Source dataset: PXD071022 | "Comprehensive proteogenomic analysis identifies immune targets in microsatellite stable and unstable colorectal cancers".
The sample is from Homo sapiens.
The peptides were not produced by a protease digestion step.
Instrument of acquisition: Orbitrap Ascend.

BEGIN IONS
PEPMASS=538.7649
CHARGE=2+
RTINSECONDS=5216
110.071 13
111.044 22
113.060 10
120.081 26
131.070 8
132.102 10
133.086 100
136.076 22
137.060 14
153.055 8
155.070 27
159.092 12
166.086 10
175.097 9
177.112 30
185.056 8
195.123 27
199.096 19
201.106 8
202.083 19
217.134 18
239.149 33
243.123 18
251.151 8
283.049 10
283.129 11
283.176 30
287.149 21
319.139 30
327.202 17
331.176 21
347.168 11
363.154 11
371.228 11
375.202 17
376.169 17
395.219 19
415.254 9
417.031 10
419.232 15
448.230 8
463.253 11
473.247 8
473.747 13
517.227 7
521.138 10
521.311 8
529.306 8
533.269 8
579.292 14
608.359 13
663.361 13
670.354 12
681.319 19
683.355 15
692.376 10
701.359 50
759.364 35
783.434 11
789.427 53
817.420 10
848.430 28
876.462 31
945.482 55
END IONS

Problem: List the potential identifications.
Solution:
1. MPFPAHLTY [99%]

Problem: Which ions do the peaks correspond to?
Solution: 110.071: immonium H | 120.081: immonium F | 136.076: immonium Y | 201.106: a2 | 283.129: y2 | 376.169: b3 | 448.230: b8²⁺ | 473.247: y8²⁺ | 533.269: y4 | 663.361: int. PFPAHL | 681.319: b6 | 683.355: y6-H2O | 701.359: y6 | 848.430: y7 | 945.482: y8

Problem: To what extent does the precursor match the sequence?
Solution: Computed m/z 538.7653, giving -0.8 ppm error.

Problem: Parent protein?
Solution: C2 domain-containing protein 5 (C2CD5, Q86YS7), residues 474 to 482.

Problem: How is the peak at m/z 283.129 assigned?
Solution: The annotation at m/z 283.129 is y2, which stands for the last 2 residues (TY), charge 1+.

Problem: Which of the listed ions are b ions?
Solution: b3, b6 and b8.